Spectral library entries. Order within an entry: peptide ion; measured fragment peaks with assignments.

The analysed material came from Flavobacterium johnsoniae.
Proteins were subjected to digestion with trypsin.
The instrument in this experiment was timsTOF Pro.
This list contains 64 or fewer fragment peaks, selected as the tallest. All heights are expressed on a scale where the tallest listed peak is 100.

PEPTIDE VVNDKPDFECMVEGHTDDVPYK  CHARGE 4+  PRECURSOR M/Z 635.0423
1981.843 | 100 [y17]
2338.991 | 85 [y20]
407.225 | 39 [y3]
974.479 | 37
506.295 | 35 [y4]
736.305 | 23
1933.729 | 20
837.400 | 19 [y7]
310.175 | 18 [y2]
754.300 | 18
626.258 | 18
703.968 | 17 [y18+++]
2110.911 | 15
1269.691 | 15
489.195 | 14 [internal-PDFE]
917.850 | 14
1016.430 | 14 [b18++]
1031.487 | 13 [y9]
1160.512 | 13 [y10]
341.143 | 12
1966.783 | 12
746.310 | 12
949.375 | 12
814.032 | 11
992.914 | 11
812.844 | 10
1259.596 | 10 [y11]
1963.824 | 9 [y17-H2O]
457.242 | 9 [internal-VNDK]
2475.918 | 9
621.320 | 9 [y5]
1088.429 | 9
2091.926 | 8 [y18-H2O]
323.136 | 8
1400.672 | 8
1147.496 | 8 [b10]
1622.692 | 8 [y14]
2166.847 | 8
723.236 | 7
1003.436 | 7
1770.763 | 7
788.349 | 7
1907.513 | 7
861.446 | 7
1704.706 | 7
2157.860 | 7
768.395 | 7 [b7]
422.208 | 6
1984.823 | 6
655.621 | 6
689.320 | 6 [b12++]
524.733 | 6
1182.416 | 6
360.184 | 6
570.256 | 6
952.372 | 6
452.704 | 5
631.289 | 5
528.213 | 5
534.310 | 5
1032.503 | 5
725.299 | 5
573.198 | 5
918.729 | 5
Confidence: secure